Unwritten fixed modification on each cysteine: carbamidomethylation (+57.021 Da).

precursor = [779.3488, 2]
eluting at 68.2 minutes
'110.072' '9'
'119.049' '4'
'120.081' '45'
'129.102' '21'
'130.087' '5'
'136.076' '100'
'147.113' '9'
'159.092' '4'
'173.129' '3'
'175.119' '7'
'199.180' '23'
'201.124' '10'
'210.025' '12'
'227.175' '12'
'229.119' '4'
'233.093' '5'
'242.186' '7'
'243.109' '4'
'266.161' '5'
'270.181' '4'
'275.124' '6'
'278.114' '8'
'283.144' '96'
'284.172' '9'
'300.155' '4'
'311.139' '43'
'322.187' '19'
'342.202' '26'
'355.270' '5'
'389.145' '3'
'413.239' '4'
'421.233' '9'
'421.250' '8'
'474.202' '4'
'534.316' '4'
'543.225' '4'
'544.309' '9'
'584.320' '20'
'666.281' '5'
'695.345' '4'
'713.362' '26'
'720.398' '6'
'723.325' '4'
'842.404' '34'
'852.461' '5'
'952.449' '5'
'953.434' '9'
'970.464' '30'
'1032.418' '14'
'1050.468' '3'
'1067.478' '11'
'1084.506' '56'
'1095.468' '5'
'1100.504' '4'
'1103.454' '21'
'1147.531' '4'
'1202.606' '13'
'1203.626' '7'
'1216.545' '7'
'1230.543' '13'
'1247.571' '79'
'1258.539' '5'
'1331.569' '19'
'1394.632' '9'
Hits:
1. YFYNQEEYVRF - 0.90
Precursor mass error: -6.8 ppm | Intensity explained: 63% | Bond coverage: 8 of 10
Ions assigned: 120.081 is F immonium; 136.076 is Y immonium; 243.109 is int(NQ); 278.114 is int(YN); 283.144 is a2; 311.139 is b2; 322.187 is y2; 474.202 is b3; 584.320 is y4; 695.345 is y5-H2O; 713.362 is y5; 842.404 is y6; 952.449 is y7-H2O; 953.434 is y7-NH3; 970.464 is y7; 1067.478 is y8-NH3; 1084.506 is y8; 1230.543 is y9-NH3; 1247.571 is y9; 1394.632 is y10

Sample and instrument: Taxonomy: Homo sapiens. Fragmentation type: HCD.